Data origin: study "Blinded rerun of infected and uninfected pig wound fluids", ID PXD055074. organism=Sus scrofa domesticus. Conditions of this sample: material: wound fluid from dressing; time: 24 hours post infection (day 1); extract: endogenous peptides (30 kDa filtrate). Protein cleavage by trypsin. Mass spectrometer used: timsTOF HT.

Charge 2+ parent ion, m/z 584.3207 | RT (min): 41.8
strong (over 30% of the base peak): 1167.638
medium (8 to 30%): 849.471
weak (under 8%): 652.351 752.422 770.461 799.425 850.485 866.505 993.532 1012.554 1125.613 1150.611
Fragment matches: 652.351 b6 | 752.422 y6-NH3 | 799.425 b7 | 849.471 y7-NH3 | 866.505 y7 | 993.532 b9 | 1167.638 parent
Proposed sequence: PGFPPRFPPR
ID confidence: 90%
Runners-up: none
Modifications: none; Share of listed intensity explained: 94%; Cleavages seen: 4 of 9; Specificity: one end was not made by the enzyme